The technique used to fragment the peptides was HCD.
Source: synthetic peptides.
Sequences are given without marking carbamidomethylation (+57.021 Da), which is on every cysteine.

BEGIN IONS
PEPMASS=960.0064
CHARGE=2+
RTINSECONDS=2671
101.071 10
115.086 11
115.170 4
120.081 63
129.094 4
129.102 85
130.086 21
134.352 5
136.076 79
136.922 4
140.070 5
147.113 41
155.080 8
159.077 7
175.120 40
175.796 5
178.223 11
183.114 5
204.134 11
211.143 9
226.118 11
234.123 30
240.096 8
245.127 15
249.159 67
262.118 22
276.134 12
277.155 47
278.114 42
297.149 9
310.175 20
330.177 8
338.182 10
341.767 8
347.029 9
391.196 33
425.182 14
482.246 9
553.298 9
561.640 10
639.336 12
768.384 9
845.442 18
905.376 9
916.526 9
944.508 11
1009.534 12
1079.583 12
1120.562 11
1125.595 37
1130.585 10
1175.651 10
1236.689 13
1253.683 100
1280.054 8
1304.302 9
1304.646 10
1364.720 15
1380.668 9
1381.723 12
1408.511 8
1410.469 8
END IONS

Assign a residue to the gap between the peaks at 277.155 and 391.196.
Observed 114.041, residue mass 114.043, matched to asparagine (N).

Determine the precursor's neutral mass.
1917.998 Da, calculated as (m/z − 1.00728) × 2.

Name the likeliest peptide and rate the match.
* LYNFQPFLTRTEVYK: 99%

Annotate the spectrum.
101.071 immonium Q, 120.081 immonium F, 129.102 y1-H2O, 130.086 y1-NH3, 136.076 immonium Y, 147.113 y1, 226.118 int QP, 234.123 int NF-CO, 245.127 int PF, 249.159 a2, 262.118 int NF, 276.134 int FQ, 277.155 b2, 278.114 int YN, 310.175 y2, 391.196 b3, 425.182 int YNF, 639.336 y5, 1253.683 y10, 1381.723 b11

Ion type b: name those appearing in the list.
b2, b3 and b11.

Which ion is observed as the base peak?
The ion observed at m/z 1253.683 is y10. It represents the last 10 residues (PFLTRTEVYK), charge 1+.